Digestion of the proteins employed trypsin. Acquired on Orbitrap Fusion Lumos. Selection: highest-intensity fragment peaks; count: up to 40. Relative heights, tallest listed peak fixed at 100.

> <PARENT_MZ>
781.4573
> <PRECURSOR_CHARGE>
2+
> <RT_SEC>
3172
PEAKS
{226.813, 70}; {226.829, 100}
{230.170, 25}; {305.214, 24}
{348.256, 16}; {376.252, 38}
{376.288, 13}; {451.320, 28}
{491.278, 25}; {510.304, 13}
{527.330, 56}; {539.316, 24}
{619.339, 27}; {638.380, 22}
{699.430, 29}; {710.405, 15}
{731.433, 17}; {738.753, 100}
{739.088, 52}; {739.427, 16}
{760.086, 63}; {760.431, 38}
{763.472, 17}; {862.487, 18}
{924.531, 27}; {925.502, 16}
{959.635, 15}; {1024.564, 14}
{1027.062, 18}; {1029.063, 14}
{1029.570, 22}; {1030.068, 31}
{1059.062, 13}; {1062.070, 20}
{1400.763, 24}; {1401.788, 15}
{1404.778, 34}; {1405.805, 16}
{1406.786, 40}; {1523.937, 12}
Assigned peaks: 451.32 is y_1 +K(+304.21), 924.53 is y_6, 376.25 is b_1 +(+304.21)-A, 539.32 is b_2 +Y, 638.38 is b_3 +V, 739.43 is b_4 +T, 925.50 is b_6 +GE, 1024.56 is b_7 +V, 348.26 is a_1, 305.21 is intact tag
Plausible peptides:
1) (+304.21)-AYVTGEVSK(+304.21) (almost certain)
PTMs: a TMTpro tag on the N-terminus and a TMTpro tag on K9
Molecular formula: C58[13C]14H118N12[15N]4O21
Mass error: -0.5 ppm
Order not shown by the fragments: G5-E6